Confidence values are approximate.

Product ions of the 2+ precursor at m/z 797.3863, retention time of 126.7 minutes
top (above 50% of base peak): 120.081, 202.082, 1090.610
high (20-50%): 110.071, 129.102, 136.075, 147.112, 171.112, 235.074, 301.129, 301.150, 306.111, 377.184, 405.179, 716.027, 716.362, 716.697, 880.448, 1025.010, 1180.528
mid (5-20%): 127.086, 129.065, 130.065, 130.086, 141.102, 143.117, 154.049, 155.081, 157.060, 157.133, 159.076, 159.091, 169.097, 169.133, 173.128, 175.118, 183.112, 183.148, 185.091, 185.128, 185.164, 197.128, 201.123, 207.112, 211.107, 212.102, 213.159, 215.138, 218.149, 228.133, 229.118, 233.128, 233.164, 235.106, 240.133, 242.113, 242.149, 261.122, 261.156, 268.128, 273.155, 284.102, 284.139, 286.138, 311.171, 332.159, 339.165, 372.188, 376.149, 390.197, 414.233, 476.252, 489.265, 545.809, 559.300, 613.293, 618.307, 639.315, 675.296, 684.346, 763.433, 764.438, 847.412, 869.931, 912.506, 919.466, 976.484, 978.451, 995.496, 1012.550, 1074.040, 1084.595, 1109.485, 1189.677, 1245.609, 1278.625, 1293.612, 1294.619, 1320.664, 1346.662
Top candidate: SNVIAMMTQEVEGGK (prob. 99%)
Elemental formula: C65H112N18O24S2; Theoretical neutral mass: 1592.7538 Da; Bonds covered: 11 of 14; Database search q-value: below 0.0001; Protein: Protein tyrosine phosphatase non-receptor type 13 (PTPN13, A0A671VDI0); Protein positions: 2359-2373; Taxon: Sparus aurata; Residues the ladder does not order: S1-N2, T8-Q9
Assignments: 147.112 -> y1 +K, 261.156 -> y3 +GG, 390.197 -> y4 +E, 489.265 -> y5 +V, 618.307 -> y6 +E, 847.412 -> y8 +TQ, 978.451 -> y9 +M, 1109.485 -> y10 +M, 1180.528 -> y11 +A, 1293.612 -> y12 +I, 202.082 -> b2 +SN, 301.150 -> b3 +V, 414.233 -> b4 +I, 129.102 -> y1-H2O, 130.086 -> y1-NH3, 372.188 -> y4-H2O, 273.155 -> a3, 1294.619 -> y12 M+1
Probably co-isolated: SM(+15.99)AVVPPISLSTTFK (2+, m/z 797.44): 235.074 -> b2, 306.111 -> b3, 405.179 -> b4, 1090.610 -> y10, 1189.677 -> y11

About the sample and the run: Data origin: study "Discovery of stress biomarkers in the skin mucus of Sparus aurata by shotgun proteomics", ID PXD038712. The sample under study is from Sparus aurata. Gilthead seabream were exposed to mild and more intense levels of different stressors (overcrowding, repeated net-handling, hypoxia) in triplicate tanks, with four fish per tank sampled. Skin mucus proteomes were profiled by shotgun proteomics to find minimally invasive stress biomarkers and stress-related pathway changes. Sample details: material: skin mucus; treatment: hypoxia. Enzyme: trypsin. The mass spectrometer was Q Exactive.